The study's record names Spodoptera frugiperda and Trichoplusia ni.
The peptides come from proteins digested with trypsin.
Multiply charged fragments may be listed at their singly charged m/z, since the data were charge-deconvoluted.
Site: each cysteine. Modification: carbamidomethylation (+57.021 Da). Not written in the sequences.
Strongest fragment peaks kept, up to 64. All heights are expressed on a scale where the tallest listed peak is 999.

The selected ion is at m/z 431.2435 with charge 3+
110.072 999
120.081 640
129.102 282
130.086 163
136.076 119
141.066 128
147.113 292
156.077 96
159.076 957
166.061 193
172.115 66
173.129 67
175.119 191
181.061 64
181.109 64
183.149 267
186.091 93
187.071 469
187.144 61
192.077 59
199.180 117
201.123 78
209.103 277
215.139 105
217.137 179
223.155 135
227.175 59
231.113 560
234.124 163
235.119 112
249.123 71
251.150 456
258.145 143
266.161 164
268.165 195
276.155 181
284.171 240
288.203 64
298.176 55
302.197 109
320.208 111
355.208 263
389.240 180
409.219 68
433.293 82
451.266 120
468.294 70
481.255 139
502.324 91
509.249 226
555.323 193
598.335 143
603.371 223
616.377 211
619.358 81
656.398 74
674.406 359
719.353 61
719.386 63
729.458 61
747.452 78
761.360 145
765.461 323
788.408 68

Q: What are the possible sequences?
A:
  EFLHPISIAHK (prob. 0.99)

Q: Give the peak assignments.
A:
110.072: immonium H
120.081: immonium F
129.102: y1-H2O
130.086: y1-NH3
147.113: y1
249.123: a2
266.161: y2-H2O
284.171: y2
298.176: int PIS
355.208: y3
409.219: int SIAH
451.266: y4-NH3
468.294: y4
509.249: b4-H2O
555.323: y5
619.358: int PISIAH
719.386: b6-H2O
747.452: y7-H2O
765.461: y7

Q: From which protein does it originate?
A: Probable isoaspartyl peptidase/L-asparaginase GA20639 isoform X1 (LOC118264072, A0A9R0EGU7, Spodoptera frugiperda), residues 144 to 154 (not unique: other genes encoding it, 1).

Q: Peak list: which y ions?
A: y1, y2, y3, y4, y5 and y7.

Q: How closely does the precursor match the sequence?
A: Against the calculated m/z of 431.2434, the error is +0.2 ppm.

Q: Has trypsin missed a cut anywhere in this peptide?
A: Count: 0.